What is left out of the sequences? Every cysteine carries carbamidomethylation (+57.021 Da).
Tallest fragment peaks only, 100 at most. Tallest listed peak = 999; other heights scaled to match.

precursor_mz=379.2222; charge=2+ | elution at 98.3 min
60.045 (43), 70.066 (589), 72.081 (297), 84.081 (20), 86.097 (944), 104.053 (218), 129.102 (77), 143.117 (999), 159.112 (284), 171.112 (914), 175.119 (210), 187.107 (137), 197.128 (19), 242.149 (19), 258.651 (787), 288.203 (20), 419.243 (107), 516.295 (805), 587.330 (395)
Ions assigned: {"y1": 175.12, "y2": 288.20, "y3": 419.24, "y4": 516.30, "y4++": 258.65, "y5": 587.33, "b2": 171.11, "b3": 242.15, "a2": 143.12, "imm. P": 70.07, "imm. L/I": 86.10, "imm. M": 104.05}
First choice: GLAPMLR
Confidence: confident, 98%
Next best: none found
Mods: none
Elemental formula: C33H60N10O8S
Share of listed intensity explained: 87%
Bonds covered: 5 of 6
Organism: Pseudomonas putida
Neutral mass: 756.430 Da
Residues whose order the peaks leave open: G1-L2

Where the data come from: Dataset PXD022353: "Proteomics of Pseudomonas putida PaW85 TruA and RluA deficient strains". The biological material was derived from Pseudomonas putida KT2440. The sample: strain: PaW85 (KT2440 isogenic); material: whole cells; genotype: rluA deletion; medium: M9 glucose + casamino acids; time: mid-log phase. Digestion: trypsin. The mass spectrometer used for acquisition was LTQ Orbitrap XL.